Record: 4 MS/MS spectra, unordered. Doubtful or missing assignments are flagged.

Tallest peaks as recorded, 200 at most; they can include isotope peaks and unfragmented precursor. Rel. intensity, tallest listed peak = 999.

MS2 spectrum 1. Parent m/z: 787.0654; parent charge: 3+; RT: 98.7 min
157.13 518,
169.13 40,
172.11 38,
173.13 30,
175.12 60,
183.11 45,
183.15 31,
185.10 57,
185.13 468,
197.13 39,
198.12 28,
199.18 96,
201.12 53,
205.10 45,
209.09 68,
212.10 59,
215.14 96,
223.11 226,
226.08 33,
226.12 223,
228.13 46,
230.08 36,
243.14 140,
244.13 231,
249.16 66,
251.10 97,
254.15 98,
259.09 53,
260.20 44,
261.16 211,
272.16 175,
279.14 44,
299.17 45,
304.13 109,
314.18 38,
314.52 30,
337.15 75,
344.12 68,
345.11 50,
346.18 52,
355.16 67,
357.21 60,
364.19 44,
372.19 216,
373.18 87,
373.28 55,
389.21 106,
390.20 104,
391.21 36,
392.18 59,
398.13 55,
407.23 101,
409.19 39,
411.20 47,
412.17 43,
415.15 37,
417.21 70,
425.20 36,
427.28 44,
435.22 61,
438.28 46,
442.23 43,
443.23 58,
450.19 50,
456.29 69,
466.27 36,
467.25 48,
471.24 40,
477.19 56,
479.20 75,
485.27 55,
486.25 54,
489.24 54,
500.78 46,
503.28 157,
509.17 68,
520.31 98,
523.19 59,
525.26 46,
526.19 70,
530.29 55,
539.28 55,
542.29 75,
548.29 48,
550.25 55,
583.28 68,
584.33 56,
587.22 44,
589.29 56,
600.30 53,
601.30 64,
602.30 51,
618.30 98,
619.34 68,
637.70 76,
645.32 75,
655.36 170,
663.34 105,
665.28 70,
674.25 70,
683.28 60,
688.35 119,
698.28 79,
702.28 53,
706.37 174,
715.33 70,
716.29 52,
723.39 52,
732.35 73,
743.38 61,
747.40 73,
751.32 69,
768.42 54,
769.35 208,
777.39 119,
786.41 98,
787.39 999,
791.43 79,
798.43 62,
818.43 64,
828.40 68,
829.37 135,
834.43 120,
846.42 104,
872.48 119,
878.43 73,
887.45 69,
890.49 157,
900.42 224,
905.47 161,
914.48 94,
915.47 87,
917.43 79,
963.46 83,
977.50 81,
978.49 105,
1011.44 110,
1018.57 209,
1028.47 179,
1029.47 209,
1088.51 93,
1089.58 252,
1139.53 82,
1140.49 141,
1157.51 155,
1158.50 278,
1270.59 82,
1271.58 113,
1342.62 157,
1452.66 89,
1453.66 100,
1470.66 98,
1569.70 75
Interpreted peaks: no assignments
Peptide matches: no confident match
Measured neutral mass: 2358.174 Da

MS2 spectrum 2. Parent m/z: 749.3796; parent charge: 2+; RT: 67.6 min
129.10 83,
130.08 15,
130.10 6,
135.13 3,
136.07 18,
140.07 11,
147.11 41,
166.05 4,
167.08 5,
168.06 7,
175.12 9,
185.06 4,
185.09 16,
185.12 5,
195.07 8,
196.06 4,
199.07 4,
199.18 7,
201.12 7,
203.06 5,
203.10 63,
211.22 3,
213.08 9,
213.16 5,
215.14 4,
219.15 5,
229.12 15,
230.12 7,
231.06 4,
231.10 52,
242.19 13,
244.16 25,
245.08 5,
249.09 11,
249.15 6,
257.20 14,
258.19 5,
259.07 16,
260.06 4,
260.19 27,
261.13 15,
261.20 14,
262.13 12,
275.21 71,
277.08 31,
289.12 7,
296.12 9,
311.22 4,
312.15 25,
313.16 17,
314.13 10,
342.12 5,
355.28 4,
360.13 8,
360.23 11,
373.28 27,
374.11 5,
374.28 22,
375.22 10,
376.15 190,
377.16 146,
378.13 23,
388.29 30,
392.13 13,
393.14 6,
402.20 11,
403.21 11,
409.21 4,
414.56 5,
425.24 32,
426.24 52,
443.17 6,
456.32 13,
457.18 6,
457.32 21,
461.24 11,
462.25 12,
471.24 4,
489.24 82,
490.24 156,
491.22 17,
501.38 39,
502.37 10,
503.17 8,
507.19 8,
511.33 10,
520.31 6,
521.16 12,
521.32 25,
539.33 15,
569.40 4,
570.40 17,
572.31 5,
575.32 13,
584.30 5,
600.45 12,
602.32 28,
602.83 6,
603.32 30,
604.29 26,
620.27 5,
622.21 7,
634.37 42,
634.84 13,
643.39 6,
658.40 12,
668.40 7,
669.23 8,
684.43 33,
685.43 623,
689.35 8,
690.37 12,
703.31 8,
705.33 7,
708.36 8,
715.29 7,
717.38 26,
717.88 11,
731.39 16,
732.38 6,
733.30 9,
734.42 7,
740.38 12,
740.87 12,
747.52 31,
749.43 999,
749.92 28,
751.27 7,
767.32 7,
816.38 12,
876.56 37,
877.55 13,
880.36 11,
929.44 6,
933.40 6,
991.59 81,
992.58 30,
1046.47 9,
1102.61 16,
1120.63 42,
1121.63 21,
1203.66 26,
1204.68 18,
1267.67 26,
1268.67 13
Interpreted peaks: y(1) = 147.11 | y(2) = 275.21 | y(3) = 388.29 | y(4) = 501.38 | y(5) = 600.45 | y(6) = 747.52 | y(7) = 876.56 | y(8) = 991.59 | y(9) = 1120.63 | y(10) = 1267.67 | b(2) = 231.10 | b(3) = 378.13 | b(4) = 507.19 | b(5) = 622.21 | y(1)-NH3 = 130.08 | y(2)-H2O = 257.20 | y(2)-NH3 = 258.19 | y(9)-H2O = 1102.61 | y(10)-CH4SO = 1203.66 | b(2)-H2O = 213.08 | b(3)-CH4SO = 314.13 | b(3)-H2O = 360.13 | b(9)-CH4SO = 1046.47 | a(2) = 203.10 | precursor-CH4SO^2 = 717.38 | precursor-H2O^2 = 740.38 | precursor-NH3^2 = 740.87 | int FVL = 360.23 | int N(deam)EFV = 491.22 | int EM(ox)EN(deam) = 521.16 | precursor-CH4SO^2 M+1 = 717.88 | y(9) M+1 = 1121.63 | y(10) M+1 = 1268.67
Peptide matches:
  TEM(ox)EN(deam)EFVLIKK - near certain, 99%
Protein: Keratin, type II cytoskeletal 8 (KRT8, P05787) | Measured neutral mass: 1496.745 Da | Order not shown by the fragments: T1-E2

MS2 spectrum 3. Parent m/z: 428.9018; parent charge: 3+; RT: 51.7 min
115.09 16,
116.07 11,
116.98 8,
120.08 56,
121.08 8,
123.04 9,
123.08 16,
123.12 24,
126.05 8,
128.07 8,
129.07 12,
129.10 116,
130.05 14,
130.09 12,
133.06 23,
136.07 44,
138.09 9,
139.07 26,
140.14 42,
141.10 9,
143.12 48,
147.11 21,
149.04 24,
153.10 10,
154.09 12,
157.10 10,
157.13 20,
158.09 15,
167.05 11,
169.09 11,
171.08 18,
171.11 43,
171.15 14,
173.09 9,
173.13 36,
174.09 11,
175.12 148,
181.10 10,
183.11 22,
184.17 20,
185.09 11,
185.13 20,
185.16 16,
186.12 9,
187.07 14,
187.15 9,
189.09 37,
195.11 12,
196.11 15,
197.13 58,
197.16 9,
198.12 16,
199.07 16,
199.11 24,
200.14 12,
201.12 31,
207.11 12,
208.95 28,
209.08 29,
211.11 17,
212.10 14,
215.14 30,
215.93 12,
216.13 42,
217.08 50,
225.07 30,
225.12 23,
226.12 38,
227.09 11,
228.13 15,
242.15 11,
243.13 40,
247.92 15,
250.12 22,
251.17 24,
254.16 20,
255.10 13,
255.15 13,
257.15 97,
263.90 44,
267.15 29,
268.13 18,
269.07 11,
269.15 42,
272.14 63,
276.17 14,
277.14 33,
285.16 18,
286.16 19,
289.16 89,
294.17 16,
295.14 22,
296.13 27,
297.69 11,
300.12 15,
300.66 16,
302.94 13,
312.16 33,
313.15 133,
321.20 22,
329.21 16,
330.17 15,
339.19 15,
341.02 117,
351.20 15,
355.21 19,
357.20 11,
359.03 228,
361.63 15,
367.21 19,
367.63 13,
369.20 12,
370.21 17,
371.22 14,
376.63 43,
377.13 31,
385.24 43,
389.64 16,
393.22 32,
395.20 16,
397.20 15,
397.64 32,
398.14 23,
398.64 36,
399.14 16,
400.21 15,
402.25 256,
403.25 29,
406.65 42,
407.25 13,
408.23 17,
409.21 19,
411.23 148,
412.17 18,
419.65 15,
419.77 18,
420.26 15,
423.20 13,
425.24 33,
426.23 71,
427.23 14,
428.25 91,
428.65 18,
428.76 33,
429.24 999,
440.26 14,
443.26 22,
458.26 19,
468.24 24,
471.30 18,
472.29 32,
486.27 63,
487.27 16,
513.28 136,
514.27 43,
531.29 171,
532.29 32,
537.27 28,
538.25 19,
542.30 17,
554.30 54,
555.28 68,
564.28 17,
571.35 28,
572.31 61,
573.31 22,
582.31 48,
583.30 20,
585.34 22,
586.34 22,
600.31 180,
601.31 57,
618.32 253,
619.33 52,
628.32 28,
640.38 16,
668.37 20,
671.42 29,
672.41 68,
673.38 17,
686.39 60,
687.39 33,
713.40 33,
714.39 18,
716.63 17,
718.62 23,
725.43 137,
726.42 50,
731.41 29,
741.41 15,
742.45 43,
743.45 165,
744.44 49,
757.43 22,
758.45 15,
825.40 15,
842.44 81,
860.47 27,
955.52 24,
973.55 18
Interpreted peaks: y(1) = 175.12 | y(2) = 289.16 | y(3) = 402.25 | y(4) = 531.29 | y(5) = 600.31 | y(5)^2 = 300.66 | y(6) = 713.40 | y(6)^2 = 357.20 | y(7) = 842.44 | y(8) = 955.52 | y(9)^2 = 542.30 | b(4) = 443.26 | b(5) = 572.31 | y(1)-NH3 = 158.09 | y(2)-NH3 = 272.14 | y(4)-H2O = 513.28 | y(4)-NH3 = 514.27 | y(5)-H2O = 582.31 | y(7)-NH3 = 825.40 | b(3)-H2O = 312.16 | b(3)-NH3 = 313.15 | b(4)-H2O = 425.24 | b(4)-NH3 = 426.23 | b(5)-H2O = 554.30 | b(5)-NH3 = 555.28 | b(6)-NH3 = 668.37 | b(7)-NH3^2 = 369.20 | a(2) = 174.09 | y(4) M+1 = 532.29 | y(5)-H2O M+1 = 583.30 | y(5) M+1 = 601.31
Peptide matches:
  NSKIEIS(-h2o)ELNR - likely, 70%
  NSKIE(-h2o)ISELNR - long shot, 15%
  NSKIEISE(-h2o)LNR - long shot, 5%
The doubt is over which residue is modified.
Protein: Keratin, type II cytoskeletal 1 (KRT1, P04264) | Measured neutral mass: 1283.684 Da

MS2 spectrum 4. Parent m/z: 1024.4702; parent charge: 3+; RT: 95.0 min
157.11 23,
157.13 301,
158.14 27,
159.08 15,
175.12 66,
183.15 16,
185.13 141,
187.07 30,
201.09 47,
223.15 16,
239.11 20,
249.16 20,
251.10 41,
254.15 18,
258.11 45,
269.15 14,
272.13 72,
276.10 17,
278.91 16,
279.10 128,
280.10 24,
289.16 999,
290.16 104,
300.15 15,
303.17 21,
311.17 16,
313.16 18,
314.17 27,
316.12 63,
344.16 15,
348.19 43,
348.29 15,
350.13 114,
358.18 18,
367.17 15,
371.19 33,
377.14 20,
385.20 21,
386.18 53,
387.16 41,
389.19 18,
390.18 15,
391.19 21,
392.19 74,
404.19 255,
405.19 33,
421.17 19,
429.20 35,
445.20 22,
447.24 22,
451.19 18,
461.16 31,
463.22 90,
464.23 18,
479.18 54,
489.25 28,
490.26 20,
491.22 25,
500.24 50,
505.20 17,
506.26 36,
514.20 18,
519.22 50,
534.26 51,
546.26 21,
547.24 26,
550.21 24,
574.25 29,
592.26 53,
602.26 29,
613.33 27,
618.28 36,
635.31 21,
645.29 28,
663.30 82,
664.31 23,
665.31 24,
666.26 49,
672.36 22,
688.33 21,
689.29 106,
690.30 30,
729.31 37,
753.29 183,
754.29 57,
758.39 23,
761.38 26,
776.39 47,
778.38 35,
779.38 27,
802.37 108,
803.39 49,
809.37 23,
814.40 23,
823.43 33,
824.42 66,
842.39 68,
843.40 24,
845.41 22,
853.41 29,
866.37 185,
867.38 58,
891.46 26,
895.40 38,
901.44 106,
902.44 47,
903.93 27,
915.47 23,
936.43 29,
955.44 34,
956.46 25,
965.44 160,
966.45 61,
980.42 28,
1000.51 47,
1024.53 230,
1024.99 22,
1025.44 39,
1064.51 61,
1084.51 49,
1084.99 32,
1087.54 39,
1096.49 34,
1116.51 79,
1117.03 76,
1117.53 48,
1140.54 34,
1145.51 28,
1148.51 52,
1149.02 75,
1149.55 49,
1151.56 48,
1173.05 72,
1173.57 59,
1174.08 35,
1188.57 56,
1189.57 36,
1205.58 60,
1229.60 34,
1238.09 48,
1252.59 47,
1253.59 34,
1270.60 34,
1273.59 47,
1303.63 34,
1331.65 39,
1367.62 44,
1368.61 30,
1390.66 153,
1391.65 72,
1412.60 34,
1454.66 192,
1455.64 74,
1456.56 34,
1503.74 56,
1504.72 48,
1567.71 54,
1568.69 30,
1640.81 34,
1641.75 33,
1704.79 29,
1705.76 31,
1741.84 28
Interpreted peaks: y(1) = 175.12 | y(2) = 289.16 | y(3) = 404.19 | y(4) = 519.22 | y(5) = 666.26 | y(6) = 753.29 | y(6)^2 = 377.14 | y(7) = 866.37 | y(8) = 965.44 | y(9) = 1064.51 | y(11) = 1252.59 | y(13) = 1454.66 | b(12) = 1367.62 | b(15) = 1704.79 | y(2)-NH3 = 272.13 | y(4)-H2O^2 = 251.10 | y(7)-CH4SO = 802.37 | y(8)-CH4SO = 901.44 | y(9)-CH4SO = 1000.51 | y(10)-CH4SO = 1087.54 | y(11)-NH3^2 = 618.28 | y(14)-CH4SO = 1503.74 | b(5)-H2O = 546.26 | b(21)-NH3^2 = 1151.56 | int AEL = 314.17 | int DAE = 316.12 | int YDA = 350.13 | int LYD = 392.19 | int DAEL = 429.20 | int LYDA = 463.22 | y(2) M+1 = 290.16 | y(3) M+1 = 405.19 | int LYDA M+1 = 464.23 | y(6) M+1 = 754.29 | y(7) M+1 = 867.38 | y(8)-CH4SO M+1 = 902.44 | y(11) M+1 = 1253.59 | b(12) M+1 = 1368.61
Peptide matches:
  TLYDAELSQMQSHISDTSVVLSM(ox)DN(deam)NR - very likely, 95%
Protein: Keratin, type II cytoskeletal 3 (KRT3, P12035) | Measured neutral mass: 3070.389 Da | Order not shown by the fragments: T1-S12, H13-I14, T17-S18

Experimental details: The sample derives from Homo sapiens. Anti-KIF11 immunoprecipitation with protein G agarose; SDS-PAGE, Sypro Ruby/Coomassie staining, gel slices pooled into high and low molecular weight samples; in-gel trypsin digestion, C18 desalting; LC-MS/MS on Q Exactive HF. Experimental condition: strain: Caco2; material: cell lysate immunoprecipitate. Digested with trypsin. These are HCD spectra acquired on Q Exactive HF.